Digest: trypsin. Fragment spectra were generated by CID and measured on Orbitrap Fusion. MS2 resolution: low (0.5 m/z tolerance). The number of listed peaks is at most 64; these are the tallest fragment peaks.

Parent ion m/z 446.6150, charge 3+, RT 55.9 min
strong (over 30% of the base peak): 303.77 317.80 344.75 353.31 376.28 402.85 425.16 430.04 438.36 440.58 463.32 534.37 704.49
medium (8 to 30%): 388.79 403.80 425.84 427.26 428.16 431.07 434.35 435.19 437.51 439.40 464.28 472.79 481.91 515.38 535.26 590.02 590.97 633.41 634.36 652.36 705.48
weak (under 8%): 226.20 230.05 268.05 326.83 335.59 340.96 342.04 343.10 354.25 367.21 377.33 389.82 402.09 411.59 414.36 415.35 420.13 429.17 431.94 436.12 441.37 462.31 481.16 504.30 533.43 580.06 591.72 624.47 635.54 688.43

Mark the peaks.
376.28 is y1, 463.32 is y2, 534.37 is y3, 633.41 is y4, 704.49 is y5, 481.91 is b8^2+, 472.79 is b8-H2O^2+, 438.36 is b7^2+ or b2, 440.58 is prec-H2O^3+, 377.33 is y1 iso1, 464.28 is y2 iso1

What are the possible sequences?
[+229.1629]-AHPVAVASK[+229.1629]
Reliability: 99%

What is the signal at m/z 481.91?
Assignment for m/z 481.91: b8^2+, i.e. the first 8 residues (AHPVAVAS), charge 2+.

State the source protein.
Methyl-CpG-binding domain protein 1 (MBD1, Q9UIS9), residues 76 to 84.

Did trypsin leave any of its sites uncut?
No.

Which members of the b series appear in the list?
b8.